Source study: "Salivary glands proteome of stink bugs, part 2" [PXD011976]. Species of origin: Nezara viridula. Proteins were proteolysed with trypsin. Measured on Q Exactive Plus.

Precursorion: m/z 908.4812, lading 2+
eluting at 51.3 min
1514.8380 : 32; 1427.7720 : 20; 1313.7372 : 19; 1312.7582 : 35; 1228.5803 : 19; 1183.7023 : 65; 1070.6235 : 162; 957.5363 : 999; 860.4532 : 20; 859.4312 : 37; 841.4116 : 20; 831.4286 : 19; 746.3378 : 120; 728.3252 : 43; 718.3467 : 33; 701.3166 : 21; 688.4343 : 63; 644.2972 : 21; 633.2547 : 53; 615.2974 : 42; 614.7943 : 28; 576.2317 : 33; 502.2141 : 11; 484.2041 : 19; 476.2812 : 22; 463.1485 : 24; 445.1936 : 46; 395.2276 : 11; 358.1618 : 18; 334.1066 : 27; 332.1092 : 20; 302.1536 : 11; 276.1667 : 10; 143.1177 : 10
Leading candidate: GIMSDELIPGDIVSITR
Probability: 99%
Could also be: nothing close
Modifications: none
Molecular formula: C78H134N20O27S
Calculated mass: 1814.9448 Da
Intensity explained: 87%
Protein: Cation-transporting ATPase (NEZAVI_LOCUS261, A0A9P0H1E2)
Taxon: Nezara viridula
Precursor neutral mass: 1814.948 Da
Peak assignments:
1514.8380 : 32 ?; 1427.7720 : 20 y13; 1313.7372 : 19 ?; 1312.7582 : 35 y12; 1228.5803 : 19 ?; 1183.7023 : 65 y11; 1070.6235 : 162 y10; 957.5363 : 999 y9; 860.4532 : 20 ?; 859.4312 : 37 b8; 841.4116 : 20 b8-H2O; 831.4286 : 19 a8; 746.3378 : 120 b7; 728.3252 : 43 b7-H2O; 718.3467 : 33 a7; 701.3166 : 21 ?; 688.4343 : 63 y6; 644.2972 : 21 ?; 633.2547 : 53 b6; 615.2974 : 42 ?; 614.7943 : 28 ?; 576.2317 : 33 ?; 502.2141 : 11 ?; 484.2041 : 19 ?; 476.2812 : 22 y4; 463.1485 : 24 internal-MSDE; 445.1936 : 46 internal-SDEL; 395.2276 : 11 ?; 358.1618 : 18 internal-DEL; 334.1066 : 27 internal-MSD; 332.1092 : 20 internal-SDE; 302.1536 : 11 b3; 276.1667 : 10 y2; 143.1177 : 10 a2